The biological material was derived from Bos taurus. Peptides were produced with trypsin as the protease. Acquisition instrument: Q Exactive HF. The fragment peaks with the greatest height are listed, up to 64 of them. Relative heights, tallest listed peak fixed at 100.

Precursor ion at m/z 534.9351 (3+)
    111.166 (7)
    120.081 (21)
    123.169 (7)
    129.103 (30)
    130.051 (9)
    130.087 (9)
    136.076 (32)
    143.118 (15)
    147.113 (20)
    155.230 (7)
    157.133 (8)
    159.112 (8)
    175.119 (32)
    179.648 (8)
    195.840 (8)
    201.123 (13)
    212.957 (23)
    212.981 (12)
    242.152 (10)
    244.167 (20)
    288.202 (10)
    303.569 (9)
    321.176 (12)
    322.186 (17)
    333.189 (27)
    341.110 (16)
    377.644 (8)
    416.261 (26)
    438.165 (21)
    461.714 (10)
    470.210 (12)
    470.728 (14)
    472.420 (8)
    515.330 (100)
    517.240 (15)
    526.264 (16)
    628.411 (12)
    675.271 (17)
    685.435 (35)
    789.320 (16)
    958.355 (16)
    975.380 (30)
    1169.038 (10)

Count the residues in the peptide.
13 residues.

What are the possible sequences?
MREEENEGIVQLR
ID confidence: almost certain, 99%

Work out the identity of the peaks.
m/z 175.119: y1
m/z 288.202: y2
m/z 416.261: y3
m/z 515.330: y4
m/z 628.411: y5
m/z 675.271: b5
m/z 685.435: y6
m/z 789.320: b6
m/z 958.355: b8-17
m/z 975.380: b8

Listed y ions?
y1, y2, y3, y4, y5 and y6.

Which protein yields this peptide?
Cullin-5 (CUL5, A0A3Q1MXH0), residues 715 to 727.

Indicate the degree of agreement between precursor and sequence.
m/z (calc) = 534.9350; error = +0.2 ppm.